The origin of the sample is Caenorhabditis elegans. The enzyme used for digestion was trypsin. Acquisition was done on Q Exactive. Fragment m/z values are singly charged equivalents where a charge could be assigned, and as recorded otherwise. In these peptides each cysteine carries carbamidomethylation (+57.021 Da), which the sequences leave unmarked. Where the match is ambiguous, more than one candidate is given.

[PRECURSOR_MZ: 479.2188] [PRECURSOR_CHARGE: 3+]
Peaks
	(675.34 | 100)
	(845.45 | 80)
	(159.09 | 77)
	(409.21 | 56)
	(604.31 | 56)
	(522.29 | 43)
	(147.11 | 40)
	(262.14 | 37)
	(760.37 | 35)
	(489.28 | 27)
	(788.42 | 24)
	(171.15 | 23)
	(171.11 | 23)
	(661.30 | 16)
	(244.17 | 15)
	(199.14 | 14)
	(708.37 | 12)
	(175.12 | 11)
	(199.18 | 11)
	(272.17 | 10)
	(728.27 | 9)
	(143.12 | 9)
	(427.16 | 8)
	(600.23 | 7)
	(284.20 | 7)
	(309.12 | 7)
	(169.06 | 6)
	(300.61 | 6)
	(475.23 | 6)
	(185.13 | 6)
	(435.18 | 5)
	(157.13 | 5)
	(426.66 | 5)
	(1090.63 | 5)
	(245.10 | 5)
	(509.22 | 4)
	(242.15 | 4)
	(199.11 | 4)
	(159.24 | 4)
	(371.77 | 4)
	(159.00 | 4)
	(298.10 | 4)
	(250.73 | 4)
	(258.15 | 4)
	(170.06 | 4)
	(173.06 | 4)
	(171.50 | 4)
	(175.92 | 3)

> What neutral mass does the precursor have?
(m/z − 1.00728) × 3 = 1434.635 Da.

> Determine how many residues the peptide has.
Peptide length = 11 residues.

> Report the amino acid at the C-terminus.
That is lysine (K).

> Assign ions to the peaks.
ion	m/z
y1	147.11
Imm-W	159.09
y2	262.14
b5++	300.61
y3	409.21
y4	522.29
y5	708.37
b6	728.27

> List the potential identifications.
SSHCQQWIFDK
ID confidence: confident
Runners-up: -

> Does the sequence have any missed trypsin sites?
It has none.